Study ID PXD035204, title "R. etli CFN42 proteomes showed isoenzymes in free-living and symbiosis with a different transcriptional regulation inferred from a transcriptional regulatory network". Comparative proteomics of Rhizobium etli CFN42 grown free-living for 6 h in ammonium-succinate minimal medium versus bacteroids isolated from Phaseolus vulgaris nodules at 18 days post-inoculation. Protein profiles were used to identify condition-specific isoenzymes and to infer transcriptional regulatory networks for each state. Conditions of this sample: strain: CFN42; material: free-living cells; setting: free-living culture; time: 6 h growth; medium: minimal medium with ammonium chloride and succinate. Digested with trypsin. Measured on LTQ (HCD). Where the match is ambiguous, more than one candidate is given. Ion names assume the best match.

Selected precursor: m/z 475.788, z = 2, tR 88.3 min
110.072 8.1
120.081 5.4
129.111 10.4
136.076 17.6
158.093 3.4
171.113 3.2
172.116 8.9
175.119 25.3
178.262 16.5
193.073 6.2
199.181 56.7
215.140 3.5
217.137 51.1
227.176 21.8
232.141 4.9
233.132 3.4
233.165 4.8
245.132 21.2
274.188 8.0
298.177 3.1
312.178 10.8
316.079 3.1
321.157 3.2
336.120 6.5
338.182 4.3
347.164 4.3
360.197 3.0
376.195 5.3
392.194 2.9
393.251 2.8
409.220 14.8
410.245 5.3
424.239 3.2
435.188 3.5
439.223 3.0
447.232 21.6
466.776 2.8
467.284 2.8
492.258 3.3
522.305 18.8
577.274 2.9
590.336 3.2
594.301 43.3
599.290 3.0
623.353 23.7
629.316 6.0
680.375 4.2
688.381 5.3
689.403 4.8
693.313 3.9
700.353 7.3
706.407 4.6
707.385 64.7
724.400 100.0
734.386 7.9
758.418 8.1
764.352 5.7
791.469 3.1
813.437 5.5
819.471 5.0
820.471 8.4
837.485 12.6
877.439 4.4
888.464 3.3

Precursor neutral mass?
949.561 Da. Working: subtract the proton mass 1.00728 from the m/z, then multiply by 2.

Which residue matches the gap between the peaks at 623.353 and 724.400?
For a gap of 101.047, the match is threonine (T), with residue mass 101.048.

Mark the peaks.
175.119 = y1, 338.182 = y2, 409.220 = y3, 522.305 = y4, 623.353 = y5, 312.178 = y5^2, 724.400 = y6, 837.485 = y7, 227.176 = b2, 158.093 = y1-17, 321.157 = y2-17, 392.194 = y3-17, 819.471 = y7-18, 410.245 = y7-18^2, 199.181 = a2, 215.140 = int(LT), 136.076 = imm Y

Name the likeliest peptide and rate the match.
LLTTIAYR [firm, 99%]

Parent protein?
Glycerol kinase (glpKch2, Q2K5J8), residues 284 to 291.

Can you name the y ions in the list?
y1, y2, y3, y4, y5, y6 and y7.

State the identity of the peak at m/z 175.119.
m/z 175.119 = y1; the last residue (R), charge 1+.

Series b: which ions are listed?
b2.